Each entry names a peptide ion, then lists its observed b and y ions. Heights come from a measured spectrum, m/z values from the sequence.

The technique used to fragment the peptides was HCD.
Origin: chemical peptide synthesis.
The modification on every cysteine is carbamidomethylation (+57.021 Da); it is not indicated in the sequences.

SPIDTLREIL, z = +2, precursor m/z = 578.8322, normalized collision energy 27
132.102 <9%> y1
185.092 <31%> b2
245.186 <5%> y2
298.176 <13%> b3
392.222 <2%> b7 2+
413.203 <15%> b4
456.743 <38%> b8 2+
486.790 <1%> y8 2+
513.285 <24%> b9 2+
514.251 <4%> b5
530.330 <9%> y4
535.316 <50%> y9 2+
627.335 <1%> b6
643.414 <14%> y5
744.461 <36%> y6
783.436 <5%> b7
859.488 <100%> y7
912.479 <36%> b8
972.572 <57%> y8
1025.563 <14%> b9
1069.625 <2%> y9

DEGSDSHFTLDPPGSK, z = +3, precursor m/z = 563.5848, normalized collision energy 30
147.113 <6%> y1
234.145 <3%> y2
243.140 <4%> y5 2+
245.077 <21%> b2
291.166 <2%> y3
300.653 <1%> y6 2+
302.098 <2%> b3
388.219 <12%> y4
485.272 <100%> y5
549.783 <1%> y10 2+
593.299 <1%> y11 2+
600.299 <6%> y6
650.812 <3%> y12 2+
694.328 <1%> y13 2+
713.383 <2%> y7
722.839 <17%> y14 2+
814.430 <6%> y8

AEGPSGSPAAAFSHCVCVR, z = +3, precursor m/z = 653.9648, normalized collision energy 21
175.119 <1%> y1
201.087 <38%> b2
258.108 <12%> b3
355.161 <1%> b4
415.692 <1%> y6 2+
434.218 <1%> y3
442.193 <4%> b5
459.208 <2%> y7 2+
499.215 <3%> b6
532.742 <1%> y8 2+
568.260 <89%> y9 2+
586.247 <5%> b7
603.779 <1%> y10 2+
634.289 <7%> b14 2+
639.298 <2%> y11 2+
687.824 <50%> y12 2+
693.317 <3%> y5
731.340 <16%> y13 2+
754.337 <1%> b9
759.851 <33%> y14 2+
763.838 <1%> b16 2+
803.367 <26%> y15 2+
825.374 <1%> b10
830.376 <1%> y6
851.893 <25%> y16 2+
880.404 <100%> y17 2+
896.411 <1%> b11
917.408 <1%> y7
944.925 <1%> y18 2+
1064.476 <1%> y8
1206.551 <1%> y10

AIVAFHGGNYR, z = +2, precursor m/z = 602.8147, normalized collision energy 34
175.119 <36%> y1
185.128 <100%> b2
284.197 <37%> b3
352.167 <19%> y6 2+
425.701 <4%> y7 2+
510.754 <19%> y9 2+
566.268 <23%> y5
703.327 <22%> y6
850.395 <14%> y7
921.433 <91%> y8
1020.501 <32%> y9

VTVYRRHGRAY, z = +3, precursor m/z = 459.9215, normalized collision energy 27
182.081 <20%> y1
201.123 <59%> b2
302.154 <25%> y5 2+
380.204 <27%> y6 2+
388.232 <91%> b6 2+
456.762 <29%> b7 2+
466.241 <24%> y4
539.786 <21%> y8 2+
589.320 <64%> y9 2+
603.300 <78%> y5
619.356 <23%> b5
639.844 <100%> y10 2+

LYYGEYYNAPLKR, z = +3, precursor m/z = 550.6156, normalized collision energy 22
175.119 <1%> y1
257.179 <1%> y4 2+
277.155 <28%> b2
292.698 <1%> y5 2+
303.214 <1%> y2
349.719 <1%> y6 2+
416.298 <1%> y3
431.251 <1%> y7 2+
440.218 <2%> b3
497.239 <1%> b4
512.782 <4%> y8 2+
513.351 <2%> y4
577.304 <3%> y9 2+
584.388 <1%> y5
605.814 <26%> y10 2+
626.282 <1%> b5
687.346 <100%> y11 2+
698.431 <2%> y6
768.878 <13%> y12 2+
789.345 <1%> b6
861.494 <1%> y7
952.409 <1%> b7
1024.557 <1%> y8
1066.452 <1%> b8
1153.600 <1%> y9
1210.621 <1%> y10

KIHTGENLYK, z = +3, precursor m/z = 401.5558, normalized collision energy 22
147.113 <99%> y1
190.126 <17%> b3 2+
240.650 <23%> b4 2+
242.186 <3%> b2
269.155 <20%> y4 2+
269.161 <20%> b5 2+
310.176 <64%> y2
333.676 <28%> y5 2+
333.682 <28%> b6 2+
379.245 <69%> b3
390.704 <37%> b7 2+
412.711 <83%> y7 2+
423.260 <29%> y3
447.246 <77%> b8 2+
481.241 <29%> y8 2+
528.777 <71%> b9 2+
537.303 <66%> y4
537.314 <66%> b5
537.783 <100%> y9 2+
666.346 <54%> y5
666.357 <54%> b6
723.367 <79%> y6
780.400 <13%> b7
824.415 <33%> y7
893.484 <30%> b8